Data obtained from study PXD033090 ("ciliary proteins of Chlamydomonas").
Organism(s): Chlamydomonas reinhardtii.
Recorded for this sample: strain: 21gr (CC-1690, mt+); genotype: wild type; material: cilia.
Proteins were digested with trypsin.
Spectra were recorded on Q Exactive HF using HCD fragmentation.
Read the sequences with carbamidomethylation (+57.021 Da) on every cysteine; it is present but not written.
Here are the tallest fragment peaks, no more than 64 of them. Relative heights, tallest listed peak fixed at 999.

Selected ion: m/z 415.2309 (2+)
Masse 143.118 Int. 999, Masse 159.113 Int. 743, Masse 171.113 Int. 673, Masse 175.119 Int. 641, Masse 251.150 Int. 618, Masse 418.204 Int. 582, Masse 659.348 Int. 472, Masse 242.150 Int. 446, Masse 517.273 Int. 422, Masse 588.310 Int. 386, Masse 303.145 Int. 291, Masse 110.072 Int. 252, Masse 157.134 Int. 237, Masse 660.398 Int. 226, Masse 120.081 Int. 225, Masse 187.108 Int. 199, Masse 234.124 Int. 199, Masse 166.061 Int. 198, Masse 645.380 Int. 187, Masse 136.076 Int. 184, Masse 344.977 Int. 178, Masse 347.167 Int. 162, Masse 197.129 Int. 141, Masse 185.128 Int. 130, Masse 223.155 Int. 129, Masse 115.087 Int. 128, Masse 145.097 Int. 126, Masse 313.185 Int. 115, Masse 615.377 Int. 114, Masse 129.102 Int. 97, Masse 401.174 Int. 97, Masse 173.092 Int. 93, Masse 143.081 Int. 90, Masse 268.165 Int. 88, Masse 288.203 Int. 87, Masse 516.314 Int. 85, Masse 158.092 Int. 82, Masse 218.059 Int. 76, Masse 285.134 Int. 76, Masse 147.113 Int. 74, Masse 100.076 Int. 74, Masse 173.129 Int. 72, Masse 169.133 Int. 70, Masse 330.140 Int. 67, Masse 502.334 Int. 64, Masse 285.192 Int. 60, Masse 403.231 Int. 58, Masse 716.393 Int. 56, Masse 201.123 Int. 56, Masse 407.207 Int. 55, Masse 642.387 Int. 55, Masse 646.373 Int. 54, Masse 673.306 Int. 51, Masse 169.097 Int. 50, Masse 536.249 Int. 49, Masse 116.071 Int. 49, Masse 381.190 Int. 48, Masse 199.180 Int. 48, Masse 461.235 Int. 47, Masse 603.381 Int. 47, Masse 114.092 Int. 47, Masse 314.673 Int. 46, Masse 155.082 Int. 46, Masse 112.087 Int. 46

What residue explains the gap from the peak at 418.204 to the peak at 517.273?
A gap of 99.069 fits valine (V), residue mass 99.068.

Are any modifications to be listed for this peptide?
No, none.

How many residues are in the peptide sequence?
9 residues.

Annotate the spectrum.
{"imm R-NH3": 112.087, "int AA-CO": 115.087, "int AA": 143.081, "a2": 143.118, "int LA-CO": 157.134, "y1-NH3": 158.092, "b2": 171.113, "y1": 175.119, "int LA": 185.128, "b3": 242.150, "a4": 285.192, "b4": 313.185, "y3-NH3": 330.140, "y3": 347.167, "y4-NH3": 401.174, "y4": 418.204, "y5": 517.273, "y6": 588.310, "y7": 659.348}

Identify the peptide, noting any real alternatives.
GLAAVAGDR
Reliability: very strong, 99%

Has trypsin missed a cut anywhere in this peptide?
Zero missed sites.

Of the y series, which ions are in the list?
y1, y3, y4, y5, y6 and y7.

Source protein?
SAM domain-containing protein (CHLRE_16g687966v5, A0A2K3CW66), residues 382 to 390.